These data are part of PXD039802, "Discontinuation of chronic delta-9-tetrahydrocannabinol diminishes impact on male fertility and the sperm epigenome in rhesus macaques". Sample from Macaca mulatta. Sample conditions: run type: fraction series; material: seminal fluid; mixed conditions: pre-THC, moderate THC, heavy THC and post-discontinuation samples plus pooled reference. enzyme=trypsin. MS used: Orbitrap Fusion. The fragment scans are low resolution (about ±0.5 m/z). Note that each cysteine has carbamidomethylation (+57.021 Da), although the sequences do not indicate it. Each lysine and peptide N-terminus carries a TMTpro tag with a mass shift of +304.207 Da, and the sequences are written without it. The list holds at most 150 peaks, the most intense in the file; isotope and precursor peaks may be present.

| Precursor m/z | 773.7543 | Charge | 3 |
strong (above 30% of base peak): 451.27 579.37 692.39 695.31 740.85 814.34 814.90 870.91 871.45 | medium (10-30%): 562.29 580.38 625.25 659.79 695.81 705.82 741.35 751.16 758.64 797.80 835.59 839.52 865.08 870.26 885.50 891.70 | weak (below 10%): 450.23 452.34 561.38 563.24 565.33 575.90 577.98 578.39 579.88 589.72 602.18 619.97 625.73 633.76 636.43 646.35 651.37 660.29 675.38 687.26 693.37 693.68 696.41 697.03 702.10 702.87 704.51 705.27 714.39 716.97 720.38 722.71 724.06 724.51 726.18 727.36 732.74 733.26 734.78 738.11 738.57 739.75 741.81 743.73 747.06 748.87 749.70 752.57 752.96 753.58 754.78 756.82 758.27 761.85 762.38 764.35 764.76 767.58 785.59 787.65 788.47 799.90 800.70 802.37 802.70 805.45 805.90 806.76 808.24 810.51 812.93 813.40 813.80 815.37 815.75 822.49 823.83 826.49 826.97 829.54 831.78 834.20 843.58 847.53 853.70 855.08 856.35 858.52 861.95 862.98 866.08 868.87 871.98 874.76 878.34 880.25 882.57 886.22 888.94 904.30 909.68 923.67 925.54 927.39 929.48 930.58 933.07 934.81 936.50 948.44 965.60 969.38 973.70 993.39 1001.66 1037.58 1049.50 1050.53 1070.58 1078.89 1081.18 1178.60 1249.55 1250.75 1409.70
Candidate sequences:
1. CSSSPLLEACAFLQK (confidence 99%)
Calculated mass: 2318.2260 Da
Explained intensity: 36%
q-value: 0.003
Observed mass: 2318.241 Da
Ions assigned: 451.27 [y1], 579.37 [y2], 692.39 [y3], 839.52 [y4], 1070.58 [y6], 797.80 [y11++], 936.50 [b6], 1049.50 [b7], 1178.60 [b8], 1249.55 [b9], 625.25 [b9++], 1409.70 [b10], 705.82 [b10++], 740.85 [b11++], 814.34 [b12++], 870.91 [b13++], 562.29 [y2-NH3 or y7-H2O++], 452.34 [y1 13C], 693.37 [y3 13C], 1050.53 [b7 13C], 1250.75 [b9 13C]